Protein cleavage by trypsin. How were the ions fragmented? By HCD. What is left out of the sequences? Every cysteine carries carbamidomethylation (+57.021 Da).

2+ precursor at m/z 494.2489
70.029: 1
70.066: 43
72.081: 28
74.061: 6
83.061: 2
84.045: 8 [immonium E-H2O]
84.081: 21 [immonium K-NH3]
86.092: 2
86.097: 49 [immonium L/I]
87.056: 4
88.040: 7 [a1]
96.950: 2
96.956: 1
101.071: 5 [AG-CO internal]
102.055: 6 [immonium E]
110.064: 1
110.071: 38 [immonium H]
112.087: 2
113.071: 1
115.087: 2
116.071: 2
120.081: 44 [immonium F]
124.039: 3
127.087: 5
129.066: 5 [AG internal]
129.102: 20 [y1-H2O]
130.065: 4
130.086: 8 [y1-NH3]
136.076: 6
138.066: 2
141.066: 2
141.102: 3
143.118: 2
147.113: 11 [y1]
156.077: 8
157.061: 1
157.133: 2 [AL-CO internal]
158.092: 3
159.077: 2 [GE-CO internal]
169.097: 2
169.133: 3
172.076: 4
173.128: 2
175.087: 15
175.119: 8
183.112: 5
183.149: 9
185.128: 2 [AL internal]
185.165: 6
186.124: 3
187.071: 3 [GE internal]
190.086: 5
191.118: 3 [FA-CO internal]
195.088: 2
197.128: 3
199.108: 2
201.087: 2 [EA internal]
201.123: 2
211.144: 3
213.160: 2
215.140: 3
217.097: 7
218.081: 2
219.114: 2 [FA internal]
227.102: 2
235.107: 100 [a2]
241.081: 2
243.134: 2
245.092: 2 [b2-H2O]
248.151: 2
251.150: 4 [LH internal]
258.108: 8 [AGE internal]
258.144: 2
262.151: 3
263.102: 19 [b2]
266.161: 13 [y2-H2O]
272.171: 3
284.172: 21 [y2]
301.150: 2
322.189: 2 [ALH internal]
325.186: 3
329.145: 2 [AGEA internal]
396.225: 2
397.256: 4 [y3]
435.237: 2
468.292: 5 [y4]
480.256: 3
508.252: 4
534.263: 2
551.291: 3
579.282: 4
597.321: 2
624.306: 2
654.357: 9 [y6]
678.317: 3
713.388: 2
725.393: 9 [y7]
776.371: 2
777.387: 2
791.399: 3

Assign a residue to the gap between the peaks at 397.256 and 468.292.
The observed gap, 71.036, agrees with the residue mass of alanine (A), 71.037.

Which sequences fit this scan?
- DFAGEALHK [99%]

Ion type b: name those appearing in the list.
b2.

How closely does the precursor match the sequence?
The calculated m/z is 494.2483, so the error is +1.1 ppm.

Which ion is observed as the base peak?
The m/z 235.107 peak is a2, meaning the first 2 residues (DF), charge 1+, minus CO.

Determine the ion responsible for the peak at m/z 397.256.
What appears at m/z 397.256 is y3, namely the last 3 residues (LHK), charge 1+.